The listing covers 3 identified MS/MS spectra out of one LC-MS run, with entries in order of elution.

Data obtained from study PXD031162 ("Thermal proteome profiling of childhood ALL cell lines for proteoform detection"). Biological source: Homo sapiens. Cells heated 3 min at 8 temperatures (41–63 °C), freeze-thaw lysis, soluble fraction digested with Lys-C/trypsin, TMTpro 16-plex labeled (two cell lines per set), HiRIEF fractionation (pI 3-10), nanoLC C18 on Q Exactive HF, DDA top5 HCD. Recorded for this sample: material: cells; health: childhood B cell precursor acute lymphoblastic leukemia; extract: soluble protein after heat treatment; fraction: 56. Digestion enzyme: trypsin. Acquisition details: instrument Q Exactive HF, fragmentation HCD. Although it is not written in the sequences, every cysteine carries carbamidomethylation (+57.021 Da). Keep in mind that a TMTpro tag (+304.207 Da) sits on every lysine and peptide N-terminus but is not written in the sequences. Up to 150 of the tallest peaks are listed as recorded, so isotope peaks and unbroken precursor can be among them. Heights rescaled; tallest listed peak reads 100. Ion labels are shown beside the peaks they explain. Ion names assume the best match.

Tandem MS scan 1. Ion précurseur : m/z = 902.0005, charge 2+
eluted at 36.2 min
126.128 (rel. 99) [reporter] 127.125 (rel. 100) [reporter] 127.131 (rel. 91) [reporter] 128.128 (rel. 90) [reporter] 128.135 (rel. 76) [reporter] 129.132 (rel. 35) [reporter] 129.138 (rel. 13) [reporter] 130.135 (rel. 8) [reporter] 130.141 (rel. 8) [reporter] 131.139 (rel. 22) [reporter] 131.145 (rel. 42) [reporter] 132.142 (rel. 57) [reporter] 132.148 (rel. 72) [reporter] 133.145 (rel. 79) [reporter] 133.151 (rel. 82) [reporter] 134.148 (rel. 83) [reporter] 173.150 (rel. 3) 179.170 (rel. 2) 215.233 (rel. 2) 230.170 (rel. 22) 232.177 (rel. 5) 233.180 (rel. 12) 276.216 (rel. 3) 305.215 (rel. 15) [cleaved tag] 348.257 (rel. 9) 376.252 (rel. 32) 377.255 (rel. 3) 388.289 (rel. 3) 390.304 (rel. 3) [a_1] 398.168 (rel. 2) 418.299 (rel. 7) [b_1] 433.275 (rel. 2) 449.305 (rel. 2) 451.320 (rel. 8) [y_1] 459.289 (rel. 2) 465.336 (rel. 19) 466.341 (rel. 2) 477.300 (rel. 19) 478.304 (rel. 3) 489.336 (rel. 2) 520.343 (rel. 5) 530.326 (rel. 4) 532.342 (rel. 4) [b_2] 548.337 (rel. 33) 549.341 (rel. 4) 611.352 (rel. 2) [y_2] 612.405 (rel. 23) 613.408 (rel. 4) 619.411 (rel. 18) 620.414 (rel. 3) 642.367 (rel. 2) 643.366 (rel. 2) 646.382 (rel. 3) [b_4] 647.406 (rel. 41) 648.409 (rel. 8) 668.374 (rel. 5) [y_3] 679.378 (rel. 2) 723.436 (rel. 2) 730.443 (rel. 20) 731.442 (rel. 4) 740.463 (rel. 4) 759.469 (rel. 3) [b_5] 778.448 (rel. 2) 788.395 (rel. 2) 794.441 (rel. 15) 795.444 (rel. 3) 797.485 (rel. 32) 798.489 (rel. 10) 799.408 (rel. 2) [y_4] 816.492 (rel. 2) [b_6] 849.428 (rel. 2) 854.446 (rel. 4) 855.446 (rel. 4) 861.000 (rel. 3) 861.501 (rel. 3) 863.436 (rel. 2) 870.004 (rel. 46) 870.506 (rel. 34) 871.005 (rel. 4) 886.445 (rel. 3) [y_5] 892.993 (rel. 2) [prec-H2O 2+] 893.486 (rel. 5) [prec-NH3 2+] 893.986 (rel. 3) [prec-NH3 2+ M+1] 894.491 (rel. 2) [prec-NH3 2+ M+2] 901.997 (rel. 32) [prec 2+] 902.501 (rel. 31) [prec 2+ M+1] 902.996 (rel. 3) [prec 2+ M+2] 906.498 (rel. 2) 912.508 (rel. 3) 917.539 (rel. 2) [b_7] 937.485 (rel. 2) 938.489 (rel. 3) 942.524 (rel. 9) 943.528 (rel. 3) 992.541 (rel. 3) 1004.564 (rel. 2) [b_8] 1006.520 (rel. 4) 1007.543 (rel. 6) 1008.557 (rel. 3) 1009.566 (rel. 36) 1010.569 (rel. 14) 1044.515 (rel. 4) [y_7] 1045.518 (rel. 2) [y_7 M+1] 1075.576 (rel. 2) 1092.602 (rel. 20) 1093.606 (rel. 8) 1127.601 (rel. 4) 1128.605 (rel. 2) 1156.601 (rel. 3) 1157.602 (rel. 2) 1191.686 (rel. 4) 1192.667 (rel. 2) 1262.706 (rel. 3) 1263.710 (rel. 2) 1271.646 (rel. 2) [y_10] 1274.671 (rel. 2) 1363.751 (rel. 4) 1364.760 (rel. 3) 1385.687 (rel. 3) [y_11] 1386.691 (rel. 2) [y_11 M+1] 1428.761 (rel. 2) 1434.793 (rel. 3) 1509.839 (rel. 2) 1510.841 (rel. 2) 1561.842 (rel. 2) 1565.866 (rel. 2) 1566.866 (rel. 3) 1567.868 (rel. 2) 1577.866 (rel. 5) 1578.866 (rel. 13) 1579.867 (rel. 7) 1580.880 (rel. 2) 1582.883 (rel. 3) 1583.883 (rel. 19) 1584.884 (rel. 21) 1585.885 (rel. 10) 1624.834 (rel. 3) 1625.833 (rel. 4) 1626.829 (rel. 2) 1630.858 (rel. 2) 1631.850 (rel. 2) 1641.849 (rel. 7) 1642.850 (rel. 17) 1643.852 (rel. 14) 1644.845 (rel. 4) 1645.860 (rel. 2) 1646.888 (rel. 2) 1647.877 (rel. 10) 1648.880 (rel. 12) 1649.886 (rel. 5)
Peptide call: LNGGLGTSMGCK
Match probability: 90%
Mods: only the fixed ones
Molecular formula: C63[13C]14H133N17[15N]4O23S2
Intensity explained: 57%
Backbone bonds with an ion: 10 of 11
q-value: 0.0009

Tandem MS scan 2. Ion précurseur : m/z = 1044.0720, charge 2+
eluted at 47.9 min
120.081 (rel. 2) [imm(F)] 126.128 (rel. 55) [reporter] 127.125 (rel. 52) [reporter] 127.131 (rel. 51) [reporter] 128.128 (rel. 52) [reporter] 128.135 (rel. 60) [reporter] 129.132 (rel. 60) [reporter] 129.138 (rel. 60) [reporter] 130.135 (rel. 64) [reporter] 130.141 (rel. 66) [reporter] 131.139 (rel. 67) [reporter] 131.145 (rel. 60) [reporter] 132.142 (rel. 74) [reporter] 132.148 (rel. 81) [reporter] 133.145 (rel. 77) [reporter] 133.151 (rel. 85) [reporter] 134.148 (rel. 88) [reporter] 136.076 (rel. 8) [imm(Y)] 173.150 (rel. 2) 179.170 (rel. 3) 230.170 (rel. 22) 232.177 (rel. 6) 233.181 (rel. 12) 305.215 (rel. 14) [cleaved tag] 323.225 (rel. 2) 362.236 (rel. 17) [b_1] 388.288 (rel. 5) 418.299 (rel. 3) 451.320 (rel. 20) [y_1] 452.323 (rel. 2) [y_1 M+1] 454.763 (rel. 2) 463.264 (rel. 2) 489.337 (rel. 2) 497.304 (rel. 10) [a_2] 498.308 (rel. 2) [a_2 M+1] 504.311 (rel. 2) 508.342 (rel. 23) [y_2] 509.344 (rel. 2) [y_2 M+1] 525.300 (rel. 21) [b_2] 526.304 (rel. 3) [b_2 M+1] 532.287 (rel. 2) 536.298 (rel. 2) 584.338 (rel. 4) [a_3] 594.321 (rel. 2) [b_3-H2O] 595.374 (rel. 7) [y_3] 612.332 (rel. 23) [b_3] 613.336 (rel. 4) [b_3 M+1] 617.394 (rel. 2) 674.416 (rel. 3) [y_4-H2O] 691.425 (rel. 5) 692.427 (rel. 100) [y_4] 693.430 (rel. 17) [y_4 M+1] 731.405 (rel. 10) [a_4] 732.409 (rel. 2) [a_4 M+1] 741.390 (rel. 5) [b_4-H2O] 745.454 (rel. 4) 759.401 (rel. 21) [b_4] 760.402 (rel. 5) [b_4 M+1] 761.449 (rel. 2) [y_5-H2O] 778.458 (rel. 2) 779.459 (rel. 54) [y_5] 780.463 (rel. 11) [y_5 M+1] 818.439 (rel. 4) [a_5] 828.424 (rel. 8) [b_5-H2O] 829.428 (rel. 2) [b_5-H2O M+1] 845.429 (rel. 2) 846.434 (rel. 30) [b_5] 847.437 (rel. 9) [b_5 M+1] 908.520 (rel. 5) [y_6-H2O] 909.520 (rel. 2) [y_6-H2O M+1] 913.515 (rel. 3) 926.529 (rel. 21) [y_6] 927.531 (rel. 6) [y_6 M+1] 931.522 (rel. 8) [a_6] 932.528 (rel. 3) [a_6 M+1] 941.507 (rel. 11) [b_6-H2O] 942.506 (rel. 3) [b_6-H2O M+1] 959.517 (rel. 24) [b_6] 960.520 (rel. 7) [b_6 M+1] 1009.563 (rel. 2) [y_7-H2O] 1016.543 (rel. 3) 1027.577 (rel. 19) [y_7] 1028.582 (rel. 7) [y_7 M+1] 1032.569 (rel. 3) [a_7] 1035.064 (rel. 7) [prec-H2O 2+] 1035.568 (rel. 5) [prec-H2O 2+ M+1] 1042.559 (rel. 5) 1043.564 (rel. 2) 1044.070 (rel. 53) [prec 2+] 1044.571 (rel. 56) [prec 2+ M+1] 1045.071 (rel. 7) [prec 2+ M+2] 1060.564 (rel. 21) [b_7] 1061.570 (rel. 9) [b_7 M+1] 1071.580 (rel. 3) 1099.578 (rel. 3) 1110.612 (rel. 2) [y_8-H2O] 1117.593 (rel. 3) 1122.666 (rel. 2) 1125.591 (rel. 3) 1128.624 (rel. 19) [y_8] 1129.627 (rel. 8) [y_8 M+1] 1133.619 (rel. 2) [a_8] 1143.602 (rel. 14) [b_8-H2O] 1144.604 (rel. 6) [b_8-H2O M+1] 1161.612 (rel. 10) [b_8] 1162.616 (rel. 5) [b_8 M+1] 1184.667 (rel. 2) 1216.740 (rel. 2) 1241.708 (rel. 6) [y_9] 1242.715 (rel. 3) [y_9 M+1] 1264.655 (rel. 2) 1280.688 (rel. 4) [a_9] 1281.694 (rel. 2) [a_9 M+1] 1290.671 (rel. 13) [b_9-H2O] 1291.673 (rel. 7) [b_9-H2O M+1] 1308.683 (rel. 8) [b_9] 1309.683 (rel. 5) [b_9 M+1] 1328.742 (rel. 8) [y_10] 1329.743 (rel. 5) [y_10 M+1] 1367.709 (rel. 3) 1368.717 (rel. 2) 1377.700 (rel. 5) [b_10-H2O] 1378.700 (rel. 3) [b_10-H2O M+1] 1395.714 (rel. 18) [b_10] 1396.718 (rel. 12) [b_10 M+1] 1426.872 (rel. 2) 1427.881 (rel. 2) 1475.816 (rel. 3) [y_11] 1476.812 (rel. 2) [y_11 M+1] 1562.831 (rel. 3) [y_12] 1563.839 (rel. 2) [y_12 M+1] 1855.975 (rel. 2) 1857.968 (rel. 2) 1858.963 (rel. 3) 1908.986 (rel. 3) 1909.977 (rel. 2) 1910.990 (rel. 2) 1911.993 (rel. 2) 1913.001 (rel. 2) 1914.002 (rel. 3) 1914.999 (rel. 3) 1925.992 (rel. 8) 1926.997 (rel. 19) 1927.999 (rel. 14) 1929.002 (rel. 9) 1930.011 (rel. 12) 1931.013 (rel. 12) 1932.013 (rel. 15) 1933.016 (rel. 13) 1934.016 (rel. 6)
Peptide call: GYSFSLTTFSPSGK
Match probability: 99%
Mods: only the fixed ones
Molecular formula: C84[13C]14H149N17[15N]4O28
Intensity explained: 88%
Backbone bonds with an ion: 13 of 13
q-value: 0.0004

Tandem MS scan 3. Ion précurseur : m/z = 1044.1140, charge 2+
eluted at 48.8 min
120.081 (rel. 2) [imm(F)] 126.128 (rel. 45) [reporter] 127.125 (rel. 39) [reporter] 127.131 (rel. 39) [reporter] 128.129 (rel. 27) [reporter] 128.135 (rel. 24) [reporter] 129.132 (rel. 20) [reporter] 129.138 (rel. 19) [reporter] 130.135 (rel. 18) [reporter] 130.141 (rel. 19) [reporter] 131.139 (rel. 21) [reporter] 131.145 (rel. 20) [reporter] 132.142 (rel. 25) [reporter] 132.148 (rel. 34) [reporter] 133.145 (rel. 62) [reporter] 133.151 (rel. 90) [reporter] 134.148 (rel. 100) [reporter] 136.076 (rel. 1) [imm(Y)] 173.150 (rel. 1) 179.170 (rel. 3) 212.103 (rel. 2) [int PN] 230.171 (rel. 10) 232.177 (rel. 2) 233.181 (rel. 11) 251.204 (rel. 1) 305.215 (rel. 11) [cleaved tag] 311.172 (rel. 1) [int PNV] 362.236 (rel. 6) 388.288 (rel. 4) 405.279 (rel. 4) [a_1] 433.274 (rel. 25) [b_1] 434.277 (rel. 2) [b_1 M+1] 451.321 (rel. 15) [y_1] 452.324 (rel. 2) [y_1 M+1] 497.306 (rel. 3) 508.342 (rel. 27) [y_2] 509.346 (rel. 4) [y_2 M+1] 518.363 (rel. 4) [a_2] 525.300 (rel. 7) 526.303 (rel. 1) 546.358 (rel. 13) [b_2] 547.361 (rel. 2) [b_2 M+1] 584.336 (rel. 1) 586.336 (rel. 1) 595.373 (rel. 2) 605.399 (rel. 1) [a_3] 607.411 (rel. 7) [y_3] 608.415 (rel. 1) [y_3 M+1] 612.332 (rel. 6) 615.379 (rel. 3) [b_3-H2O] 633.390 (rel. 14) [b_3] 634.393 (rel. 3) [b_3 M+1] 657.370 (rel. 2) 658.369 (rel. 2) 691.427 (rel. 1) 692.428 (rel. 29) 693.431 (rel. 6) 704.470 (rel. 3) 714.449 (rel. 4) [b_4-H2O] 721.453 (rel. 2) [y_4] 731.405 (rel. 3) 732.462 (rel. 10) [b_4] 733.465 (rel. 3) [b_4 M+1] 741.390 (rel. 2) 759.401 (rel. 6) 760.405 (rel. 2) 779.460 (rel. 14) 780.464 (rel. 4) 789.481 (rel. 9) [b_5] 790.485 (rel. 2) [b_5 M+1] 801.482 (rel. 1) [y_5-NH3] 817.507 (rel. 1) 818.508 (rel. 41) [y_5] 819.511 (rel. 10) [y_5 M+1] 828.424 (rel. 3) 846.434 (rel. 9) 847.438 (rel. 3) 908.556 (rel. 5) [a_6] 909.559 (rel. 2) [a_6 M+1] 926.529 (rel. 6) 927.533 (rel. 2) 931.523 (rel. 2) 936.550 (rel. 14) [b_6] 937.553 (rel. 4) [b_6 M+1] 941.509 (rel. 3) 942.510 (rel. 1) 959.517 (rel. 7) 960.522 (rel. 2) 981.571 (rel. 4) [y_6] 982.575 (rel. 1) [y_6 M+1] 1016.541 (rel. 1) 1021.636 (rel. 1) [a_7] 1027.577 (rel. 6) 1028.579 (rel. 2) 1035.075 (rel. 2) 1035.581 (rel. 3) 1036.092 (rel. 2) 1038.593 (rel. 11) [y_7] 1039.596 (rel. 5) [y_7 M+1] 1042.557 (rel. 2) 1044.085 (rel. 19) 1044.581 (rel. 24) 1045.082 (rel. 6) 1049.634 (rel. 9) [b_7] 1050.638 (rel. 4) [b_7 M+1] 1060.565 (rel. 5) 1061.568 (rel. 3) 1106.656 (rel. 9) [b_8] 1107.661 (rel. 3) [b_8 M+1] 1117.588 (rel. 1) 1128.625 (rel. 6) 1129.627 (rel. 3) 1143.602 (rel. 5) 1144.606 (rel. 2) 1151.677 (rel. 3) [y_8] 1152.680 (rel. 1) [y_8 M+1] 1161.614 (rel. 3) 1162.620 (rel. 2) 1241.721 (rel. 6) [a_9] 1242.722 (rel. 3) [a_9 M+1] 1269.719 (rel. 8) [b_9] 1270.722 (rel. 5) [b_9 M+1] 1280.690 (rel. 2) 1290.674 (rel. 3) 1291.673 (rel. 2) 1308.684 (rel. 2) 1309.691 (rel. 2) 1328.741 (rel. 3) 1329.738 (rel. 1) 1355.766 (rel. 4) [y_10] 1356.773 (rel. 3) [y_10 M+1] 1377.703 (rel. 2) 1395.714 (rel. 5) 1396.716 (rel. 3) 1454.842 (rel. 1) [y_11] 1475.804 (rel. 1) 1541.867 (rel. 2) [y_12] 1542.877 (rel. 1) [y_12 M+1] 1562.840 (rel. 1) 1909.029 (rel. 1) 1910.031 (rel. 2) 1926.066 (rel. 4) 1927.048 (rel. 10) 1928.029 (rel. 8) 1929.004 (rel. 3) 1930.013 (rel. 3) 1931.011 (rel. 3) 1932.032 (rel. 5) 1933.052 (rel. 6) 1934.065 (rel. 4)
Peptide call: QISVGFIGYPNVGK
Match probability: 99%
Mods: only the fixed ones
Molecular formula: C85[13C]14H157N19[15N]4O25
Intensity explained: 73%
Backbone bonds with an ion: 13 of 13
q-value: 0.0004
Probably co-isolated: GYSFSLTTFSPSGK [z=2] - 525.300 [b_2], 595.373 [y_3], 612.332 [b_3], 692.428 [y_4], 759.401 [b_4], 779.460 [y_5], 846.434 [b_5], 926.529 [y_6], 959.517 [b_6], 1027.577 [y_7], 1060.565 [b_7], 1128.625 [y_8], 1161.614 [b_8], 1308.684 [b_9], 1328.741 [y_10], 1395.714 [b_10], 1475.804 [y_11], 1562.840 [y_12]